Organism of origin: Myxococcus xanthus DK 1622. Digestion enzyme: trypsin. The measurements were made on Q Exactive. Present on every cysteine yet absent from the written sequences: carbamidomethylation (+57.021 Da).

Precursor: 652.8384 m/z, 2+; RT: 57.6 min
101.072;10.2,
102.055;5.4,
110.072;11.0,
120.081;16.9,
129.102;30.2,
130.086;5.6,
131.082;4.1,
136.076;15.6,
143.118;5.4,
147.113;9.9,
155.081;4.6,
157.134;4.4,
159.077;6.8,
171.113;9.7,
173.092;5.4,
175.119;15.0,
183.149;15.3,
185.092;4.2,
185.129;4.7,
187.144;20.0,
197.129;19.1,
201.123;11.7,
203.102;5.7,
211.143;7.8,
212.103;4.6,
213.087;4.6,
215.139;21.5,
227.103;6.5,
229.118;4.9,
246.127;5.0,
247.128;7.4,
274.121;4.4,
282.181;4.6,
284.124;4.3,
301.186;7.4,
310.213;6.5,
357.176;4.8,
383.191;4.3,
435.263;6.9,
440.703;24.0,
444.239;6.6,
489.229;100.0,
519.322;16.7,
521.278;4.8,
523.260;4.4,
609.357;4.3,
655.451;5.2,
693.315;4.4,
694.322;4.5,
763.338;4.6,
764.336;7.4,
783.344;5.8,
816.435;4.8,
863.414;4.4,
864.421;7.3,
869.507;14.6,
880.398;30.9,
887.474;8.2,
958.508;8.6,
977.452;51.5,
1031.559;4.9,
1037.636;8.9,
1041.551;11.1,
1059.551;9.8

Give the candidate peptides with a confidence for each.
LTIPPEMGYGAR
Estimated confidence: confident, 99%

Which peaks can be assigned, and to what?
y9(2+) 489.229 | y9 977.452 | y8 880.398 | y8(2+) 440.703 | b2 215.139 | a2 187.144 | b2-H2O 197.129 | Y immonium 136.076 | internal-IP-CO 183.149 | y1 175.119 | internal-IP 211.143 | b3-H2O 310.213 | internal-PE 227.103 | y7 783.344 | E immonium 102.055 | y5 523.260

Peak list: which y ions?
y1, y5, y7, y8 and y9.

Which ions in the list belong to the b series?
b2.

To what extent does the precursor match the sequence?
Calculation gives m/z 652.8370, hence an error of +2.1 ppm.

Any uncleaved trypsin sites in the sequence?
There are none.